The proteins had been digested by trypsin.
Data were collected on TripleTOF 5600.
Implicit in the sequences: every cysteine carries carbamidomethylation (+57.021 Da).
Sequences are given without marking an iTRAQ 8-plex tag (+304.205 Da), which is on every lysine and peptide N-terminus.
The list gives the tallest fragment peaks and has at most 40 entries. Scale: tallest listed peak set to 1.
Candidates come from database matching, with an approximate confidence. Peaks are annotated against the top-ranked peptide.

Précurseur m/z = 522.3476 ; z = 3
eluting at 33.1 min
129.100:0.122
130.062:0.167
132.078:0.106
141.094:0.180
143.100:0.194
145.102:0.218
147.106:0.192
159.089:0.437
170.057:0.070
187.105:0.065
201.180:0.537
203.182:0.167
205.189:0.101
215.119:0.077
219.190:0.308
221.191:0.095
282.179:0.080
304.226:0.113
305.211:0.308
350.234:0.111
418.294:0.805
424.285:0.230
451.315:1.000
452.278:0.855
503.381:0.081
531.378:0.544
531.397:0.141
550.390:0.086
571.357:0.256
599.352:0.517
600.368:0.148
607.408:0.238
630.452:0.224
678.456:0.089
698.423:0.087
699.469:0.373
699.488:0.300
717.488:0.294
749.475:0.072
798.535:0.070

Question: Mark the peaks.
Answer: {"whole tag": 305.211, "b1": 418.294, "y1": 451.315, "a2": 503.381, "b2": 531.378, "y2": 550.390, "y3": 607.408, "b3": 630.452, "y4": 678.456, "b4-H2O": 699.469, "b4": 717.488, "y5": 749.475, "b5-H2O": 798.535}

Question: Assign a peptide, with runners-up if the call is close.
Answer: LLVSVAAGVK 0.99

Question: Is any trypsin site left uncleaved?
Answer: No.

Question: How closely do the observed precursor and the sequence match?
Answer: A theoretical m/z of 522.3464 puts the error at +2.3 ppm.